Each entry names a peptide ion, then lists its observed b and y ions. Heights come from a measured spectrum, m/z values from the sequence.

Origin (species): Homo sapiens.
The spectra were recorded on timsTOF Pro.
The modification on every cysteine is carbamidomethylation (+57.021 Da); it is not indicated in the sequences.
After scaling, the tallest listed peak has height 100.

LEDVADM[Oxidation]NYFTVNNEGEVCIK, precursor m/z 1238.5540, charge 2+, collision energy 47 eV
420.23 100 y3
643.29 65 b6
705.36 19 y6
948.45 43 y8
1062.49 56 y9
1067.44 69 b9
1262.60 26 y11
1315.55 7 b11
1409.67 18 y12
1414.62 27 b12

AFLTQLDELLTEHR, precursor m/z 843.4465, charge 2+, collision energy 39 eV
312.18 84 y2
332.20 100 b3
433.24 90 b4
441.22 67 y3
542.27 73 y4
561.30 65 b5
655.35 89 y5
674.39 88 b6
768.44 11 y6
789.41 69 b7
897.48 56 y7
918.46 37 b8
1012.51 66 y8
1031.54 44 b9
1125.59 36 y9
1144.62 36 b10
1253.65 56 y10
1354.70 61 y11

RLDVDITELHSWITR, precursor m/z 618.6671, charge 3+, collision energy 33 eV
385.22 100 b3
456.76 74 y7^2+
484.29 67 b4
571.80 54 y9^2+
575.33 54 y4
596.82 71 b10^2+
599.31 85 b5
662.36 49 y5
712.40 45 b6
799.42 83 y6
813.45 77 b7
912.51 25 y7
942.49 29 b8
1041.55 26 y8
1055.57 7 b9

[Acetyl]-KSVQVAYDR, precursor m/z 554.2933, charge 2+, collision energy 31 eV
258.14 100 b2
453.21 91 y3
623.31 85 y5
751.37 71 y6
850.44 96 y7
933.47 44 b8

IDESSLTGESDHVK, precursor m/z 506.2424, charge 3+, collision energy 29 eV
498.27 62 y4
532.22 85 b5
536.77 99 y10^2+
580.28 91 y11^2+
585.30 100 y5
771.36 76 y7
872.41 87 y8
985.49 49 y9
1072.53 31 y10

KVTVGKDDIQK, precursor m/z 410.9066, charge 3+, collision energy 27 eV
275.17 67 y2
329.22 43 b3
388.26 58 y3
428.29 51 b4
451.75 60 y8^2+
502.27 68 y9^2+
503.28 100 y4
618.31 46 y5
803.43 99 y7
843.46 28 b8
902.49 33 y8
1003.54 37 y9